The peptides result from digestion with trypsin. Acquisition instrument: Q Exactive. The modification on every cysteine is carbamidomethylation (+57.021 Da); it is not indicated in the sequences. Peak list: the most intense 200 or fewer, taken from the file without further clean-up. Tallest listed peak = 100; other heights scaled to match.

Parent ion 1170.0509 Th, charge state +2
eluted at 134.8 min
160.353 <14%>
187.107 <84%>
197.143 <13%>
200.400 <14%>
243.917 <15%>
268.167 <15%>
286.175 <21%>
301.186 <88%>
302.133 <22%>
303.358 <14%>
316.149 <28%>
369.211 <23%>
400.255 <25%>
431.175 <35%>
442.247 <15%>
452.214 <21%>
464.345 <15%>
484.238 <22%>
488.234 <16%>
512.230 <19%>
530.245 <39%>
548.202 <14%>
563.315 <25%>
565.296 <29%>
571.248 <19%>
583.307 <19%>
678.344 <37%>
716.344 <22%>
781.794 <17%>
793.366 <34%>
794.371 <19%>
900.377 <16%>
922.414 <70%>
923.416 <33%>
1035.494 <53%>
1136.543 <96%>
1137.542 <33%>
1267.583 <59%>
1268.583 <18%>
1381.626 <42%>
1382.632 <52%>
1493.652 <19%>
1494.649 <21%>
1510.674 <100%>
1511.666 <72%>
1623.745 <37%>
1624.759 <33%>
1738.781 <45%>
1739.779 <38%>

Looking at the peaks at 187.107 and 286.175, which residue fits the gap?
The two peaks differ by 99.068; this matches valine (V), residue mass 99.068.

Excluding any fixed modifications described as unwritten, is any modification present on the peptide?
No modification to report.

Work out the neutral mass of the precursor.
M = (m/z − 1.00728) × 2 = 2338.087 Da.

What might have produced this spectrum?
SVVDSLDIENMTIEDDYVGPK - 0.99

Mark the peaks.
301.186 [y3], 400.255 [y4], 563.315 [y5], 678.344 [y6], 793.366 [y7], 922.414 [y8], 1035.494 [y9], 1136.543 [y10], 1267.583 [y11], 1381.626 [y12], 1510.674 [y13], 1623.745 [y14], 1738.781 [y15], 187.107 [b2], 286.175 [b3], 488.234 [b5], 716.344 [b7], 1493.652 [y13-17], 268.167 [b3-18], 583.307 [b6-18], 302.133 [internal VDS], 316.149 [internal DSL], 431.175 [internal DSLD], 794.371 [y7 iso1], 923.416 [y8 iso1], 1137.542 [y10 iso1], 1268.583 [y11 iso1], 1382.632 [y12 iso1], 1494.649 [y13-17 iso1], 1511.666 [y13 iso1], 1624.759 [y14 iso1], 1739.779 [y15 iso1]

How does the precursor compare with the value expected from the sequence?
The calculated value is m/z 1170.0516, and the resulting error is -0.6 ppm.

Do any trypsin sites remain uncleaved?
None.

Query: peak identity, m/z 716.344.
m/z 716.344, ion b7, the first 7 residues (SVVDSLD), charge 1+.

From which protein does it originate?
Serine/threonine-protein phosphatase (PPP5C, A0A671WSR5), residues 152 to 172.